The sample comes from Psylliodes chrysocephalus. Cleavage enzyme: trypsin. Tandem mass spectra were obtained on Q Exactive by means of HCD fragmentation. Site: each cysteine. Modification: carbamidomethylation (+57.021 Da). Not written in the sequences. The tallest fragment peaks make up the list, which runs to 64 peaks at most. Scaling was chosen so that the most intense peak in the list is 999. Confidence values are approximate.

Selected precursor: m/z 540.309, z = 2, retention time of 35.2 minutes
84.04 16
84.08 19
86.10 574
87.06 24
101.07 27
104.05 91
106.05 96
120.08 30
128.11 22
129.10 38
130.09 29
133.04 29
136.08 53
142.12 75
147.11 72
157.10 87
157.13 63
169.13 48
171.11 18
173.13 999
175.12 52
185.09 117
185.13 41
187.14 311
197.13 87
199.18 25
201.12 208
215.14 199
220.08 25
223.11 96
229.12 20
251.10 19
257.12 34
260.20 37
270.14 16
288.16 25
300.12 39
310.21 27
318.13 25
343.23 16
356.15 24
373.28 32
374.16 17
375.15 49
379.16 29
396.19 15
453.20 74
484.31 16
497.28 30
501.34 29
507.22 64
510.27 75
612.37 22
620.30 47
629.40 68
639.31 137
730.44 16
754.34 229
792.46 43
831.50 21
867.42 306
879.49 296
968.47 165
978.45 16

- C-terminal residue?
  K, lysine.

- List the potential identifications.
  - SISYQQILK, 99%

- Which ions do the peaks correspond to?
  - imm. Q-NH3, 84.04
- imm. K-NH3, 84.08
- imm. L/I, 86.10
- imm. Q, 101.07
- y1-H2O, 129.10
- y1-NH3, 130.09
- imm. Y, 136.08
- y1, 147.11
- a2, 173.13
- b2, 201.12
- int SY-CO, 223.11
- int SY, 251.10
- int QQ, 257.12
- y2, 260.20
- b3-H2O, 270.14
- b3, 288.16
- y3, 373.28
- int SYQ, 379.16
- y4-NH3, 484.31
- y4, 501.34
- int SYQQ, 507.22
- y5-NH3, 612.37
- y5, 629.40
- y6, 792.46
- y7, 879.49
Probable co-eluting peptide: ITLDESTFR [z=2] - y1 175.12, b2 215.14, y4 510.27, y5 639.31, y6 754.34, y7 867.42, y8 968.47